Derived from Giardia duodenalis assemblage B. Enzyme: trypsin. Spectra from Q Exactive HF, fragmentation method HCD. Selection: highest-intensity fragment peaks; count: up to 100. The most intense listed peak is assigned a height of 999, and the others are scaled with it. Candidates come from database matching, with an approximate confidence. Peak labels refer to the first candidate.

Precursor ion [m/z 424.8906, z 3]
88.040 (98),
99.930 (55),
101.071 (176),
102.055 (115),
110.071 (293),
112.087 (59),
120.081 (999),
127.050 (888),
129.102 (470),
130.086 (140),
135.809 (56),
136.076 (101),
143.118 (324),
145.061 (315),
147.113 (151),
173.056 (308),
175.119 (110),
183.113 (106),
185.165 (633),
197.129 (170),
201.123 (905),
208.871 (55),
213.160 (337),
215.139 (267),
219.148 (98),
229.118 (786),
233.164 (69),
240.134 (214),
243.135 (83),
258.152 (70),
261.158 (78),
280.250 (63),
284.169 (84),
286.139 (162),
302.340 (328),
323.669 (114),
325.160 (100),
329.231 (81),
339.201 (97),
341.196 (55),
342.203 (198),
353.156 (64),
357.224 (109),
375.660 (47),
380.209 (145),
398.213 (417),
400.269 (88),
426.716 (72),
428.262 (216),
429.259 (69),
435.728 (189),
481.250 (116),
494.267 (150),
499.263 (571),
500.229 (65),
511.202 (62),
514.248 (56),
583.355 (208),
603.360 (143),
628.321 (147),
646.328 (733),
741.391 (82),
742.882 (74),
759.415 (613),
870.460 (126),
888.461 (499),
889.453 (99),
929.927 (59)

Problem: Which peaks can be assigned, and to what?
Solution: 147.113: y1 +K, 284.169: y2 +H, 341.196: y3 +G, 398.213: y4 +G, 499.263: y5 +T, 646.328: y6 +F, 323.669: y6 2+, 759.415: y7 +I, 380.209: y7 2+, 888.461: y8 +E, 494.267: y9 2+ +V, 173.056: b2 +GD, 286.139: b3 +I, 514.248: b5 +VE, 129.102: y1-H2O, 130.086: y1-NH3, 481.250: y5-H2O, 628.321: y6-H2O, 870.460: y8-H2O, 435.728: y8-H2O 2+, 145.061: a2, 185.165: int(IV-CO), 201.123: int(DI-CO), 213.160: int(IV), 215.139: int(EI-CO), 229.118: int(DI), 233.164: int(IF-CO), 243.135: int(EI), 261.158: int(IF), 342.203: int(IVE), 353.156: int(TGGH), 88.040: imm(D), 102.055: imm(E), 110.071: imm(H), 120.081: imm(F)

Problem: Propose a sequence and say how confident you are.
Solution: GDIVEIFTGGHK
Posterior probability: 0.99

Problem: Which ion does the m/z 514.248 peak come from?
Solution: m/z: 514.248 | Ion: b5 | Description: the first 5 residues (GDIVE), charge 1+

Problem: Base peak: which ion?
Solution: The m/z 120.081 peak is imm(F), meaning the immonium ion of phenylalanine.

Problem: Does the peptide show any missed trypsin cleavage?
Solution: No, none.

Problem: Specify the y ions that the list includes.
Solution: y1, y2, y3, y4, y5, y6, y7, y8 and y9.